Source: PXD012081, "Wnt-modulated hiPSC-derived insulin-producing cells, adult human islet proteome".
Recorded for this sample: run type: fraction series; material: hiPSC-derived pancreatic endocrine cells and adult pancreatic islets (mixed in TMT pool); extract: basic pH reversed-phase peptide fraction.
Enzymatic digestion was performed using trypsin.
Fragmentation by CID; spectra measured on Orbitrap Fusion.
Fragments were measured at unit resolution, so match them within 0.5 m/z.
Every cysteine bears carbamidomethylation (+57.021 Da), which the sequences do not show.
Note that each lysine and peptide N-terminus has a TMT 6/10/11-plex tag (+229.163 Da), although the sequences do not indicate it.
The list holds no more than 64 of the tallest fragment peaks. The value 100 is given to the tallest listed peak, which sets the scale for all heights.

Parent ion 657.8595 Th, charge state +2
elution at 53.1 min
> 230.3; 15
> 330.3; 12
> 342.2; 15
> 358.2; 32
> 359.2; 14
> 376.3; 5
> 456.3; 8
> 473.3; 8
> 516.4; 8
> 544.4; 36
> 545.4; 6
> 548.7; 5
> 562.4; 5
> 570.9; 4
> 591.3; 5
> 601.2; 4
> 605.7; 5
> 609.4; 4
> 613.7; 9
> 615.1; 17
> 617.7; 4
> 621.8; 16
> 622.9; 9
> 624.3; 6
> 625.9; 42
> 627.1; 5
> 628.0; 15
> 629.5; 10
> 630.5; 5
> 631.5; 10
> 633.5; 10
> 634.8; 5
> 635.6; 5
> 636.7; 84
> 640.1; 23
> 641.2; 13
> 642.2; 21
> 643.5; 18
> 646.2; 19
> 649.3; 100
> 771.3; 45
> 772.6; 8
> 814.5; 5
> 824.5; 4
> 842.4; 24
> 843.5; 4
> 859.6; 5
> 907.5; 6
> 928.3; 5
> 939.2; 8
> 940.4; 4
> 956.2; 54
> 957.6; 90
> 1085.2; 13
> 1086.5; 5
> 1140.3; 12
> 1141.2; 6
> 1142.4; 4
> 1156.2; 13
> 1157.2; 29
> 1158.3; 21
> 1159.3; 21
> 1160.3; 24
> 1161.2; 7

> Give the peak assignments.
a1 (330.3), y3-NH3 (342.2), b1 (358.2), y4-NH3 (456.3), y4 (473.3), a2 (516.4), y5 or b2 (544.4), a3 (629.5), precursor-H2O 2+ (649.3), y7 (771.3), a5 (814.5), b5-H2O (824.5), b5 (842.4), b5 isotope (843.5), y8 (957.6)

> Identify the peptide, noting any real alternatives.
QWLNANPSR 0.99

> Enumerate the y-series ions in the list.
y4, y7 and y8.

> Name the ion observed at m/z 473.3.
Identity of m/z 473.3: y4 - the last 4 residues (NPSR), charge 1+.

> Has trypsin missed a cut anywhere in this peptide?
No site was missed.

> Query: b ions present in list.
b1 and b5.